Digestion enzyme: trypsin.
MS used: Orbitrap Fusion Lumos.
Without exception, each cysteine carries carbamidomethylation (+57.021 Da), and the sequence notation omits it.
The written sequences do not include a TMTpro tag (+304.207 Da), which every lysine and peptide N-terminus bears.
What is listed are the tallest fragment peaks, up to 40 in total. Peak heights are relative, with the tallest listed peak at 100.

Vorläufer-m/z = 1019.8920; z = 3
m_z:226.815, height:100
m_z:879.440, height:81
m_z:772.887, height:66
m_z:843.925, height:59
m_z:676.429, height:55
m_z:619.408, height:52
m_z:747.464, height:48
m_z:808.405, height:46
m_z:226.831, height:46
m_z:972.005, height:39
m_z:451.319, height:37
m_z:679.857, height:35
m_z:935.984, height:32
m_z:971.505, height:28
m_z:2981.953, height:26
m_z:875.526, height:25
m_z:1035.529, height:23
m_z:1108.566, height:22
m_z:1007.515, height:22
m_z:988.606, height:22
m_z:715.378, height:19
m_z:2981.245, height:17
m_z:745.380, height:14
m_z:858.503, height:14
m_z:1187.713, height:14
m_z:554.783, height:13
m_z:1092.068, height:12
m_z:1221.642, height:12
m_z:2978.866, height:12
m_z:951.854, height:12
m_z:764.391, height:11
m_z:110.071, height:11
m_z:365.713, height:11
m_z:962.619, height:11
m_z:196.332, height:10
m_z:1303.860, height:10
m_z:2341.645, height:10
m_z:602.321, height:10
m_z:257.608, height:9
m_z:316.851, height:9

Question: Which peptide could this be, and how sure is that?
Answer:
#1 QMAESGVTLHADAAALAQLQAGPAK: 0.98

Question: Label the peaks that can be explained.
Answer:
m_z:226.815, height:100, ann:?
m_z:879.440, height:81, ann:b15 2+
m_z:772.887, height:66, ann:b12 2+
m_z:843.925, height:59, ann:b14 2+
m_z:676.429, height:55, ann:y4
m_z:619.408, height:52, ann:y3
m_z:747.464, height:48, ann:y5
m_z:808.405, height:46, ann:b13 2+
m_z:226.831, height:46, ann:?
m_z:972.005, height:39, ann:b17 2+ iso1
m_z:451.319, height:37, ann:y1
m_z:679.857, height:35, ann:b10 2+
m_z:935.984, height:32, ann:b16 2+
m_z:971.505, height:28, ann:b17 2+
m_z:2981.953, height:26, ann:?
m_z:875.526, height:25, ann:y6
m_z:1035.529, height:23, ann:b18 2+
m_z:1108.566, height:22, ann:b8
m_z:1007.515, height:22, ann:b7
m_z:988.606, height:22, ann:y7
m_z:715.378, height:19, ann:b11 2+
m_z:2981.245, height:17, ann:?
m_z:745.380, height:14, ann:?
m_z:858.503, height:14, ann:y6-NH3
m_z:1187.713, height:14, ann:y9
m_z:554.783, height:13, ann:?
m_z:1092.068, height:12, ann:b19 2+
m_z:1221.642, height:12, ann:b9
m_z:2978.866, height:12, ann:?
m_z:951.854, height:12, ann:?
m_z:764.391, height:11, ann:b4
m_z:110.071, height:11, ann:imm. H
m_z:365.713, height:11, ann:?
m_z:962.619, height:11, ann:?
m_z:196.332, height:10, ann:?
m_z:1303.860, height:10, ann:?
m_z:2341.645, height:10, ann:?
m_z:602.321, height:10, ann:?
m_z:257.608, height:9, ann:?
m_z:316.851, height:9, ann:?

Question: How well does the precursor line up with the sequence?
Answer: Compared with the calculated m/z (1019.8931), the error amounts to -1.1 ppm.